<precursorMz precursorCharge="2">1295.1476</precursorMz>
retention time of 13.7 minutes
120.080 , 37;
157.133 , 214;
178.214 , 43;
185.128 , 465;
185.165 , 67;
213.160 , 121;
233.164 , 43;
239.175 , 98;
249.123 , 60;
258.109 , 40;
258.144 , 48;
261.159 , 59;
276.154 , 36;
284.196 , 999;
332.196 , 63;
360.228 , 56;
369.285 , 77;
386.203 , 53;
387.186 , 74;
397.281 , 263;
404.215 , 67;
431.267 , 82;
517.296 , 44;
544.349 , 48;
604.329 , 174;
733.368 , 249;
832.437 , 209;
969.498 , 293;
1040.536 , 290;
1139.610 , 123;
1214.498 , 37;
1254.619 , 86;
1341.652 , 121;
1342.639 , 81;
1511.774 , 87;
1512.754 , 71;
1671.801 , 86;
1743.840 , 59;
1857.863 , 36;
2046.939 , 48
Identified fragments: y2+ = 276.154, y3+ = 404.215, y4+ = 517.296, y5+ = 604.329, y6+ = 733.368, y7+ = 832.437, y8+ = 969.498, y9+ = 1040.536, y10+ = 1139.610, y11+ = 1254.619, y12+ = 1341.652, y14+ = 1511.774, y15+ = 1671.801, y17+ = 1857.863, b2+ = 185.128, b3+ = 284.196, b4+ = 397.281, b5+ = 544.349, y2-H2O+ = 258.144, y3-H2O+ = 386.203, y3-NH3+ = 387.186, a2+ = 157.133, a4+ = 369.285, IV-CO internal = 185.165, IV internal = 213.160, LF-CO internal = 233.164, FT internal = 249.123, QE internal = 258.109, LF internal = 261.159, VLF internal = 360.228, F immonium = 120.080
Top candidate: AIVLFTSDAC[Carbamidomethyl]GLSDVAHVESLQEK (confidence 99%)
Modified residues: carbamidomethylation on C10; Molecular formula: C112H181N29O39S; Explained intensity: 89%; Bonds covered: 18 of 23; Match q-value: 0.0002

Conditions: Sample details: material: cells. For digestion, trypsin was used. The experiment used Orbitrap Fusion Lumos as its mass spectrometer.